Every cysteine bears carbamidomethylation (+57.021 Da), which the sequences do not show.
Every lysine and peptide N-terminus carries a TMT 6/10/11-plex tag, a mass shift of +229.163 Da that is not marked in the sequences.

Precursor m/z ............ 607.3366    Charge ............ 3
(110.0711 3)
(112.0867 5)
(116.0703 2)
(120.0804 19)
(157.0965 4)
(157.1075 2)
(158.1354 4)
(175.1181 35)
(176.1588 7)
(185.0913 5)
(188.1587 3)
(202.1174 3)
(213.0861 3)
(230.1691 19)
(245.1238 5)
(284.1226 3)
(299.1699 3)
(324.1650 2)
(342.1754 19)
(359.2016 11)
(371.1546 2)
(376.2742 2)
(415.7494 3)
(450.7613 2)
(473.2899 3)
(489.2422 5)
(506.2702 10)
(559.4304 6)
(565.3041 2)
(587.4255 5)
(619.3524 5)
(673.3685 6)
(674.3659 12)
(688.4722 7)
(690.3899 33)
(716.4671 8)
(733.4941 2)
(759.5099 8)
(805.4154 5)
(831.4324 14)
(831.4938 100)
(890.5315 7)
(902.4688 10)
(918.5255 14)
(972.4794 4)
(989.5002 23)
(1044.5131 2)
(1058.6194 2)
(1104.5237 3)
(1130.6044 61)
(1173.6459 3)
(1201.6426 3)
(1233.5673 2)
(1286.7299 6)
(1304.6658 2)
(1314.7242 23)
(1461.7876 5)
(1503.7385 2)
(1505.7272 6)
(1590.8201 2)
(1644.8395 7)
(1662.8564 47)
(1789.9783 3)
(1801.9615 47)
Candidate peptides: {"KEDSPDAIFPSR": "99%"}
Chemical formula: C75[13C]8H132N18[15N]2O25 | Mass error: -0.1 ppm | Share of listed intensity explained: 72% | Bonds covered: 10 of 11 | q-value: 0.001 | Protein match: ZU5 domain-containing protein (NEMVEDRAFT_v1g92223, A7RSW5) | Protein positions: 147-158 | Observed mass: 1818.988 Da | Termini: one end was not made by the enzyme | Stretches of unproven order: P10-S11
Interpreted peaks: 112.0867 -> R-NH3 immonium; 120.0804 -> F immonium; 157.0965 -> internal SP-CO; 157.1075 -> y1-H2O; 175.1181 -> y1; 185.0913 -> internal SP; 213.0861 -> internal PD; 230.1691 -> cleaved tag; 245.1238 -> y2-NH3; 284.1226 -> internal PDA; 342.1754 -> y3-NH3; 359.2016 -> y3; 371.1546 -> internal SPDA; 450.7613 -> b4-H2O++; 489.2422 -> y4-NH3; 506.2702 -> y4; 559.4304 -> a1; 587.4255 -> b1; 619.3524 -> y5; 673.3685 -> y6-NH3; 688.4722 -> a2; 690.3899 -> y6; 716.4671 -> b2; 805.4154 -> y7; 831.4938 -> b3; 890.5315 -> a4; 902.4688 -> y8; 918.5255 -> b4; 972.4794 -> y9-NH3; 989.5002 -> y9; 1104.5237 -> y10; 1130.6044 -> b6; 1173.6459 -> a7; 1201.6426 -> b7; 1233.5673 -> y11; 1286.7299 -> a8; 1314.7242 -> b8; 1461.7876 -> b9

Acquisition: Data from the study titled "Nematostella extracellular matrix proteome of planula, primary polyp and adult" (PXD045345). Sampled organism(s): Nematostella vectensis. Recorded for this sample: material: decellularized mesoglea (extracellular matrix). Protease used: trypsin. Acquired on Q Exactive.